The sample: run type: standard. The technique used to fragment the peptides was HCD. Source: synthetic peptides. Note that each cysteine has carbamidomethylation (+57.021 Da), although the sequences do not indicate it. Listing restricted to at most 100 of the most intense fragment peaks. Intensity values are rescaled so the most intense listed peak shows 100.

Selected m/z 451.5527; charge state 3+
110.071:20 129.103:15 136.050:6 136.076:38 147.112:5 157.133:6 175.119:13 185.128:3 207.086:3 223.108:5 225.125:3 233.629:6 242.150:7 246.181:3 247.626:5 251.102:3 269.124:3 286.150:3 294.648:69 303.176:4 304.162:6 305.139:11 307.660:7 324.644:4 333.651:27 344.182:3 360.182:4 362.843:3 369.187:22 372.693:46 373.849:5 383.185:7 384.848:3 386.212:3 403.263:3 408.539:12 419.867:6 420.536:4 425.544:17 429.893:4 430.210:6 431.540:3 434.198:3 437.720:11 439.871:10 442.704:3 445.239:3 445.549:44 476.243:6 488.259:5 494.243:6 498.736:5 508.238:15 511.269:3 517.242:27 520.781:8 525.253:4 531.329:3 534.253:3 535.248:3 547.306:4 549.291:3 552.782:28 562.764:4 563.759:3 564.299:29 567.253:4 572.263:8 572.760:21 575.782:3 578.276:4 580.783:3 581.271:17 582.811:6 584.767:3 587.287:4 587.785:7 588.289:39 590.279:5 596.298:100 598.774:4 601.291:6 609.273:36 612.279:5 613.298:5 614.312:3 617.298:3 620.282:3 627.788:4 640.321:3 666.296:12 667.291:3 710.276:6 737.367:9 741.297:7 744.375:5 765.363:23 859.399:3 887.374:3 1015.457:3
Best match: ERAHDGVHFER (confidence 0.99)
PTMs: none
Elemental formula: C57H85N21O18
Calculated mass: 1351.6381 Da
Mass error: -1.4 ppm
Explained intensity: 42%
Cleavages seen: 9 of 10
What each peak is: immonium H 110.071; y1 175.119; b4^2+ 247.626; b2-NH3 269.124; b2 286.150; y4^2+ 294.648; y2 304.162; b5^2+ 305.139; b6-H2O^2+ 324.644; b6^2+ 333.651; y5^2+ 344.182; y6^2+ 372.693; b7^2+ 383.185; y10^3+ 408.539; y7^2+ 430.210; y3-NH3 434.198; b8-H2O^2+ 442.704; prec-H2O^3+ 445.549; b4 494.243; y8^2+ 498.736; b9^2+ 525.253; y9^2+ 534.253; y4 588.289; b5 609.273; b6 666.296; a7 737.367; y6 744.375; b7 765.363; y7 859.399